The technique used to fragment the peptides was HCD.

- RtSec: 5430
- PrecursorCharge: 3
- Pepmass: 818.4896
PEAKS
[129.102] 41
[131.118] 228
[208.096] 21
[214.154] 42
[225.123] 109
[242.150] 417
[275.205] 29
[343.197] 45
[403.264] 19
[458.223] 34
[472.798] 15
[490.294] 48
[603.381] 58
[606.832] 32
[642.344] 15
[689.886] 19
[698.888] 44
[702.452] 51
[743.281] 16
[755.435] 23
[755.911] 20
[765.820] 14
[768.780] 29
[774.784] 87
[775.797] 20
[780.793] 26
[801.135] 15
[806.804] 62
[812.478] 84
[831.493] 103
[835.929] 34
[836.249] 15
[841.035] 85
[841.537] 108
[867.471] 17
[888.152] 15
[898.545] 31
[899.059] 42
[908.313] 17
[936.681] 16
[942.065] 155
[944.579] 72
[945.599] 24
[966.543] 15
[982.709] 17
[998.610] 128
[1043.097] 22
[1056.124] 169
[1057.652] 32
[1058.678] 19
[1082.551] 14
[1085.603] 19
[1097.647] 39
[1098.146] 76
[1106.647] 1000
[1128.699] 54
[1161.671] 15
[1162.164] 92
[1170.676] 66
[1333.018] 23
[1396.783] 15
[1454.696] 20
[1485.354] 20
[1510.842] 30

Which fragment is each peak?
275.205: y2 +KK
403.264: y3 +Q
490.294: y4 +S
603.381: y5 +L
702.452: y6 +V
831.493: y7 +E
944.579: y8 +L
472.798: y8++
1057.652: y9 +L
1128.699: y10 +A
841.035: y15++
898.545: y16++ +D
942.065: y17++ +S
998.610: y18++ +L
1056.124: y19++ +D
1106.647: y20++ +T
1170.676: y21++ +Q
242.150: b2 +LQ
343.197: b3 +T
458.223: b4 +D
606.832: b11++
1396.783: b13 +IA
698.888: b13++
755.435: b14++ +L
129.102: y1-H2O
1097.647: y20-H2O++
1098.146: y20-NH3++
1161.671: y21-H2O++
1162.164: y21-NH3++
225.123: b2-NH3
1082.551: b10-NH3
689.886: b13-H2O++
214.154: a2
812.478: precursor-H2O+++
841.537: y15++ M+1

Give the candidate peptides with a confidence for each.
  LQTDLSDGLRLIALLEVLSQKK (confidence 0.90)